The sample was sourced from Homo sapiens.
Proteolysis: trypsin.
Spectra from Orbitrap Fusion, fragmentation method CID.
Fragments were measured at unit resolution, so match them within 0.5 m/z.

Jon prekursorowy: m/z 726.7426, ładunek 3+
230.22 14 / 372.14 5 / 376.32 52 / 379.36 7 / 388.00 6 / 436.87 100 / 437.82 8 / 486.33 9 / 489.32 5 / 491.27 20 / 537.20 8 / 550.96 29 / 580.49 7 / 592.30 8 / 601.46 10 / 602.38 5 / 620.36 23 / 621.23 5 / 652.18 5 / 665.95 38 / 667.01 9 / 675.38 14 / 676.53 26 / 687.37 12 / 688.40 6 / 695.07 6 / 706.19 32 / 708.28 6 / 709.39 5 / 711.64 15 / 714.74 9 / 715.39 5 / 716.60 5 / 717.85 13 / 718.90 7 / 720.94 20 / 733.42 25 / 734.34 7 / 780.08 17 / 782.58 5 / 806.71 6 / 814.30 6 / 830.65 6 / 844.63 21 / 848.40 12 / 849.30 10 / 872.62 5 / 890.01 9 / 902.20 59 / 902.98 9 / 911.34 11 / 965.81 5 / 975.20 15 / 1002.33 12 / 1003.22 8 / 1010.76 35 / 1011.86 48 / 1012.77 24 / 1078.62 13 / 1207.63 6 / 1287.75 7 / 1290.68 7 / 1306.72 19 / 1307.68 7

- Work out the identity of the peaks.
  376.32 -> y1, 491.27 -> y2, 620.36 -> y3, 733.42 -> y4, 848.40 -> y5, 489.32 -> y6^2, 1078.62 -> y7, 1207.63 -> y8, 1306.72 -> y9, 711.64 -> y10^2, 890.01 -> y11^2, 379.36 -> b3^2, 872.62 -> b4, 436.87 -> b4^2, 486.33 -> b5^2, 550.96 -> b6^2, 601.46 -> b7^2, 665.95 -> b8^2, 780.08 -> b10^2, 902.20 -> b12^2, 715.39 -> y4-H2O, 592.30 -> b7-H2O^2, 844.63 -> b11^2 or a4, 720.94 -> parent-H2O^3, 621.23 -> y3+i, 734.34 -> y4+i, 1307.68 -> y9+i

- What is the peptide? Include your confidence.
  (tmt)-GIK(tmt)DVETEDLEDK(tmt), 99%

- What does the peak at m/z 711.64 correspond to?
  m/z 711.64 corresponds to y10^2, i.e. the last 10 residues (DVETEDLEDK), charge 2+.

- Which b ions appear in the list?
  b3, b4, b5, b6, b7, b8, b10 and b12.

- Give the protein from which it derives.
  Antiviral innate immune response receptor RIG-I (RIGI, O95786), residues 191 to 203.

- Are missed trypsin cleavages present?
  Cleavage was missed after K3, for a total of 1.